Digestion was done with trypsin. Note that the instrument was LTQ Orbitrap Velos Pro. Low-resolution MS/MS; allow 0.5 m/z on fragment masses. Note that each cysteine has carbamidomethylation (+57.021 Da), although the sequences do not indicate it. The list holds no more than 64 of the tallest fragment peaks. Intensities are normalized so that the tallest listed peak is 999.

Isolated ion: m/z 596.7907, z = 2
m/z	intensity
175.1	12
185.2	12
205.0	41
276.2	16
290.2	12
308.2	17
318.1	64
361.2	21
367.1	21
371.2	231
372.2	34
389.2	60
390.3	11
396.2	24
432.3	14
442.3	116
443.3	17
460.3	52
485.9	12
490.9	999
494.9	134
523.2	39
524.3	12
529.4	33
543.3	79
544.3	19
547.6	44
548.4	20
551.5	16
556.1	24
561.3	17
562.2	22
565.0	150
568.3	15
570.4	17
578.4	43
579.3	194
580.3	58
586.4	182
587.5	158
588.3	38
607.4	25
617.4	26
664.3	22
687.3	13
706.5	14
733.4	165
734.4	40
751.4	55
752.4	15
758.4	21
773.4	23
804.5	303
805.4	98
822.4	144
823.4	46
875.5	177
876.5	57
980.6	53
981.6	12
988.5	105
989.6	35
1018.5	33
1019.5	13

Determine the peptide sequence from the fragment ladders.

Precursor m/z = 596.7907, charge = 2+, neutral mass = 1191.567 Da.

y series, read from the C-terminus, starting from water plus a proton (19.018):
y1 175.1: +156.1 = R
y? 442.3: +267.2 = residues left unassigned
y? 529.4: +87.1 = S
y? 586.4: +57.0 = G
y? 733.4: +147.0 = possibly F, or M(+15.99)
y? 804.5: +71.1 = A
y? 875.5: +71.0 = A
y? 988.5: +113.0 = L/I
MH+ exceeds the last y ion by 204.1, corresponding to a gap (could be F + G, or G + M(+15.99), in either order)

b series | from N-terminus | start H+ (1.007):
b2 205.0: +204.0 = a gap (could be F + G, or G + M(+15.99), in either order)
b3 318.1: +113.1 = L/I
b4 389.2: +71.1 = A
b5 460.3: +71.1 = A
b6 607.4: +147.1 = possibly F, or M(+15.99)
b7 664.3: +56.9 = G
b8 751.4: +87.1 = S
b9 822.4: +71.0 = A
b11 1018.5: +196.1 = a gap (could be P + V, in either order)
Gap from the last b ion to MH+ - H2O: 156.1 = R

Partial sequence: (204.0 Da)LAA(147.1 Da)GSA(196.1 Da)R. Mass does not tell L from I, so L stands for either.

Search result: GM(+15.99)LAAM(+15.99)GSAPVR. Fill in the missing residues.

Gap 204.0 -> GM(+15.99) (204.057)
Gap 147.1 -> M(+15.99) (147.035)
Gap 196.1 -> PV (196.121)
The whole peptide comes to 1191.574 Da, against 1191.567 measured.

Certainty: near certain
Peak assignments: y1 at 175.1 | b2 at 205.0 | b3 at 318.1 | a4 at 361.2 | y3 or b4-H2O at 371.2 | b4 at 389.2 | b4 isotope at 390.3 | y4 at 442.3 | y4 isotope at 443.3 | b5 at 460.3 | y10^2 at 494.9 | y5 at 529.4 | a6 at 579.3 | y6 at 586.4 | b6 at 607.4 | b7 at 664.3 | y7 at 733.4 | y7 isotope at 734.4 | b8 at 751.4 | b8 isotope at 752.4 | y8 at 804.5 | y8 isotope at 805.4 | b9 at 822.4 | b9 isotope at 823.4 | y9 at 875.5 | y9 isotope at 876.5 | y10 at 988.5 | y10 isotope at 989.6 | b11 at 1018.5 | b11 isotope at 1019.5